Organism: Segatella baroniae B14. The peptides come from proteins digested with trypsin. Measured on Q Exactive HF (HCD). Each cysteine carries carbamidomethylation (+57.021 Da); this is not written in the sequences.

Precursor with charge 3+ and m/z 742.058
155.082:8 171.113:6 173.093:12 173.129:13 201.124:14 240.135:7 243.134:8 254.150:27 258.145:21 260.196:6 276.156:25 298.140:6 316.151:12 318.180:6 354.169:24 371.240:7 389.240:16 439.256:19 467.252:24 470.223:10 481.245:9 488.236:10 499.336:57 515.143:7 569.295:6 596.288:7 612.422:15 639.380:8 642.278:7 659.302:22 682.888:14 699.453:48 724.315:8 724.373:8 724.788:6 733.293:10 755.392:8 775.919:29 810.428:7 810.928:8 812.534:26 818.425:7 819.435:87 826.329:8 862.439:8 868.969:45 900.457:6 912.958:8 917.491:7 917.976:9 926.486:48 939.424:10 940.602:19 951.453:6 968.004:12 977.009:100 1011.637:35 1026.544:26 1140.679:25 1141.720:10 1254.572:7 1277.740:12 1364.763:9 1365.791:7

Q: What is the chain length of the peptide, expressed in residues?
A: 21 residues in total.

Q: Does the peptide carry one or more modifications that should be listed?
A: No modification to report.

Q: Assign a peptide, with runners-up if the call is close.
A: ATVTDVSGESHEAQISLPVRK
Match confidence: 99%
Lower-ranked matches: nothing close

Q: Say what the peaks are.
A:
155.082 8 b2-H2O
171.113 6 ?
173.093 12 b2
173.129 13 int TV-CO
201.124 14 int TV
240.135 7 ?
243.134 8 ?
254.150 27 b3-H2O
258.145 21 ?
260.196 6 ?
276.156 25 ?
298.140 6 int VTD-H2O
316.151 12 int VTD
318.180 6 ?
354.169 24 ?
371.240 7 ?
389.240 16 ?
439.256 19 ?
467.252 24 ?
470.223 10 b5-H2O
481.245 9 ?
488.236 10 b5
499.336 57 y4
515.143 7 ?
569.295 6 b6-H2O
596.288 7 ?
612.422 15 y5
639.380 8 y11++
642.278 7 ?
659.302 22 ?
682.888 14 y12++
699.453 48 y6
724.315 8 ?
724.373 8 ?
724.788 6 ?
733.293 10 ?
755.392 8 ?
775.919 29 y14++
810.428 7 y15-H2O++
810.928 8 y15-NH3++
812.534 26 y7
818.425 7 ?
819.435 87 y15++
826.329 8 ?
862.439 8 ?
868.969 45 y16++
900.457 6 ?
912.958 8 ?
917.491 7 y17-H2O++
917.976 9 y17-NH3++
926.486 48 y17++
939.424 10 ?
940.602 19 y8
951.453 6 ?
968.004 12 y18-H2O++
977.009 100 y18++
1011.637 35 y9
1026.544 26 y19++
1140.679 25 y10
1141.720 10 ?
1254.572 7 ?
1277.740 12 y11
1364.763 9 y12
1365.791 7 ?